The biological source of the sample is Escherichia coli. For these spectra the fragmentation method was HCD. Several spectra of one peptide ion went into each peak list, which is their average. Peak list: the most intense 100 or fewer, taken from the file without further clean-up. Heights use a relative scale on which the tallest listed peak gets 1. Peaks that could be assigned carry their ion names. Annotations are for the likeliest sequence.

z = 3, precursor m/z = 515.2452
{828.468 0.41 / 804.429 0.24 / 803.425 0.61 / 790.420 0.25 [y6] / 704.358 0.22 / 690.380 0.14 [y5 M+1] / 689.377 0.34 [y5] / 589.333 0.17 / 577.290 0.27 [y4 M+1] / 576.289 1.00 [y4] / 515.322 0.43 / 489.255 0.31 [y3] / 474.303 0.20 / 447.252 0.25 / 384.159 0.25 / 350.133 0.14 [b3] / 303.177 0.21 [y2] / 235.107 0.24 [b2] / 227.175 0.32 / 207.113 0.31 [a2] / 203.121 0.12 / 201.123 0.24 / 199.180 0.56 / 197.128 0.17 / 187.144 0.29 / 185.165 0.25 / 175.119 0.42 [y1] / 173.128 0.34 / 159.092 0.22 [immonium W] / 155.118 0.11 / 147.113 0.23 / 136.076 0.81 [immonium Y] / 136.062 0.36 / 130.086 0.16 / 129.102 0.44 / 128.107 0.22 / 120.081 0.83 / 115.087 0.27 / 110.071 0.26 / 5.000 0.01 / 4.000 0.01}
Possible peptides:
#1 YADSVSMTLSWQR (confidence 0.99)
Mods: none
Calculated mass: 1542.7137 Da
Cleavages seen: 8 of 12
Organism: Escherichia coli
Order not fixed by the main ion series: Y1-A2, S4-M7